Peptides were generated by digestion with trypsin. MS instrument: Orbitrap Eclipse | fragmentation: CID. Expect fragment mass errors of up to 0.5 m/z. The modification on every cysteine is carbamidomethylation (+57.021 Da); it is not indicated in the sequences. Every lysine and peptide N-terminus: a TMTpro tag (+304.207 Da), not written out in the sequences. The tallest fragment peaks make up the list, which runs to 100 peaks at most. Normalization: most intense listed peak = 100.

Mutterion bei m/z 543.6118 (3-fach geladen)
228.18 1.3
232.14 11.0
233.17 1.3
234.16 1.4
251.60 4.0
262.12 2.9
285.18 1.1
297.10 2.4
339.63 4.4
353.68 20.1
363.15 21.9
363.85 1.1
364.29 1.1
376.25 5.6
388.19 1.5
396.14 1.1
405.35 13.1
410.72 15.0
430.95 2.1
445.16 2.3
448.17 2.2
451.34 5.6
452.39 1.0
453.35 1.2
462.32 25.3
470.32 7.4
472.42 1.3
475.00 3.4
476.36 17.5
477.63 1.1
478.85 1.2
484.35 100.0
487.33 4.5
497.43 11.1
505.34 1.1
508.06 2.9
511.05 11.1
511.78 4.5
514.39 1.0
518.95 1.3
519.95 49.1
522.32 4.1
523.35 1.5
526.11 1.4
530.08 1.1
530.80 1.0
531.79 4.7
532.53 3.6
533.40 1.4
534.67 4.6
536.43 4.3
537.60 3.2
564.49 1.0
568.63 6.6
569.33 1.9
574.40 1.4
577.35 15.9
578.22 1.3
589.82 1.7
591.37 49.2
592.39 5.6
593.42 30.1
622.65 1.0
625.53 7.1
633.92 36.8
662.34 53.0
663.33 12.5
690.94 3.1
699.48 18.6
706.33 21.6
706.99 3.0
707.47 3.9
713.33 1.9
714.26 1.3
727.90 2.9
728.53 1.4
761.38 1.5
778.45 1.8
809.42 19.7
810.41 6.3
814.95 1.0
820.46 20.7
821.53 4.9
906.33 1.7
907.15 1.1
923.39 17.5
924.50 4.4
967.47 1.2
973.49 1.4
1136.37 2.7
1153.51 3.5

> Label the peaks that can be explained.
{"y2 +GR": 232.14, "y3 +M": 363.15, "y4 +L": 476.36, "y5 +D": 591.37, "y6 +A": 662.34, "y7 +F": 809.42, "y7(2+)": 405.35, "y8 +N": 923.39, "y8(2+)": 462.32, "b1 +A": 376.25, "b2 +C": 536.43, "b3 +G": 593.42, "b4 +L": 706.33, "b4(2+)": 353.68, "b5 +N": 820.46, "b5(2+)": 410.72, "b6(2+) +F": 484.35, "b7(2+) +A": 519.95, "b8 +D": 1153.51, "b8(2+)": 577.35, "b9(2+) +L": 633.92, "b10(2+) +M": 699.48, "b11(2+) +G": 727.90, "b7-18(2+)": 511.05, "y5 iso1": 592.39, "y6 iso1": 663.33, "y7 iso1": 810.41, "b5 iso1": 821.53, "y8 iso1": 924.50}

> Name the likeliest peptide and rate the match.
ACGLNFADLMGR
Confidence: high

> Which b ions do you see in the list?
b1, b2, b3, b4, b5, b6, b7, b8, b9, b10 and b11.

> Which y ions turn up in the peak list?
y2, y3, y4, y5, y6, y7 and y8.